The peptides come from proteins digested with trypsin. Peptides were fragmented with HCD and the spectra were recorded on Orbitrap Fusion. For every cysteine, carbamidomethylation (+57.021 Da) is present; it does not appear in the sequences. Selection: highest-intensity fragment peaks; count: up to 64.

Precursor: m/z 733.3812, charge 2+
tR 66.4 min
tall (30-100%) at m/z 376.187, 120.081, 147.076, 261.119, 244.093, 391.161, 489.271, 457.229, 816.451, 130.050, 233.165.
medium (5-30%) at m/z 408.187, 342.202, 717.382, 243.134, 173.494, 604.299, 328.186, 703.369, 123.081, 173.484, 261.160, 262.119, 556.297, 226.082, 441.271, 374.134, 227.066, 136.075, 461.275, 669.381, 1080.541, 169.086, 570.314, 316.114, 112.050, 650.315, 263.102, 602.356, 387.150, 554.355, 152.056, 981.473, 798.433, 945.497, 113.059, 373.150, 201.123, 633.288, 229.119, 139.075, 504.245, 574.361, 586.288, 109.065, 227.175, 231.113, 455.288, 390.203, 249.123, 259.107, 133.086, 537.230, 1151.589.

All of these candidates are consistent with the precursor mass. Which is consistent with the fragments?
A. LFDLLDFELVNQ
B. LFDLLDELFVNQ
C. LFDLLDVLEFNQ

C
Compare the matched b and y ions: 7 for A, 7 for B and 11 for C.

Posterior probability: 0.99
Peak labels:
120.081  immonium F
130.050  y1-NH3
147.076  y1
201.123  int. DL-CO
227.175  int. LL
229.119  int. DL
233.165  a2
243.134  int. LE
244.093  y2-NH3
261.119  y2
261.160  b2
262.119  int. FN
263.102  int. FD
328.186  int. LDV
342.202  int. DLL
376.187  b3
390.203  int. LEF
391.161  y3-NH3
408.187  y3
441.271  int. LLDV
457.229  int. DLLD
461.275  a4
489.271  b4
504.245  int. LEFN
537.230  y4
574.361  a5
602.356  b5
633.288  y5-NH3
650.315  y5
717.382  b6
798.433  b7-H2O
816.451  b7